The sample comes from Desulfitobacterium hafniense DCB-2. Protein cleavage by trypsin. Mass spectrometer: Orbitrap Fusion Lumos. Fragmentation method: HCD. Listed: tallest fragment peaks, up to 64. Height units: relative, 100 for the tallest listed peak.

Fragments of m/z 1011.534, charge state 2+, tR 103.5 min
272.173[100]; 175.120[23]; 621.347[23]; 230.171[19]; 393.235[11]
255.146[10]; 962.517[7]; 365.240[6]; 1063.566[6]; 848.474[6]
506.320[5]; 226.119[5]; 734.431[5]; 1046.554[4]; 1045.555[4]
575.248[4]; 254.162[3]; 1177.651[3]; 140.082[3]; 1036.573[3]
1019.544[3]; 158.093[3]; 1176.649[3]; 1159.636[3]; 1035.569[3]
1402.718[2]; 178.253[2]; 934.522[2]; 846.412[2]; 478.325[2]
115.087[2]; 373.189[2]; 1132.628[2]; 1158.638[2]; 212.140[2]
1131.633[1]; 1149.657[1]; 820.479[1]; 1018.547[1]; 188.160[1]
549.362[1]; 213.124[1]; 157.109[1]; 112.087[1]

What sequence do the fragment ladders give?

The neutral mass of the precursor (m/z 1011.534, 2+) is 2021.053 Da.

From a start of water plus a proton (19.018), the y ions read from the C-terminal end:
y1 175.120: +156.102 = R
y2 272.173: +97.053 = P
y 846.412: +574.239 = a stretch of undetermined residues
Between the last y ion and the whole peptide (MH+): 1175.65 = a stretch of undetermined residues

b series read N-terminus first; origin at a proton (1.007):
b1 393.235: +392.228 = Y with the terminal +229.16
b2 506.320: +113.085 = L/I
b3 621.347: +115.027 = D
b4 734.431: +113.084 = L/I
b5 848.474: +114.043 = N
b6 962.517: +114.043 = N
b7 1063.566: +101.049 = T
b8 1176.649: +113.083 = L/I

So far the sequence reads [TMT6plex]-YLDLNNTL[gap 574.239]PR, with masses in place of the unread parts. L = Leu or Ile.

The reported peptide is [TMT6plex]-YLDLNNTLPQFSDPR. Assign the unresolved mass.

574.239: PQFSD, 574.239 by calculation
Peptide mass: 2021.042 Da (calculated).

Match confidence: firm
Identified fragments:
- R-NH3 immonium, 112.087
- y(1)-H2O, 157.109
- y(1)-NH3, 158.093
- y(1), 175.120
- internal PQ, 226.119
- cleaved tag, 230.171
- y(2)-H2O, 254.162
- y(2)-NH3, 255.146
- y(2), 272.173
- a(1), 365.240
- internal PQF, 373.189
- b(1), 393.235
- a(2), 478.325
- b(2), 506.320
- internal PQFSD, 575.248
- b(3), 621.347
- b(4), 734.431
- a(5), 820.479
- y(7), 846.412
- b(5), 848.474
- a(6), 934.522
- b(6), 962.517
- a(7), 1035.569
- a(7) 13C, 1036.573
- b(7)-H2O, 1045.555
- b(7)-H2O 13C, 1046.554
- b(7), 1063.566
- b(8)-H2O, 1158.638
- b(8), 1176.649
- b(8) 13C, 1177.651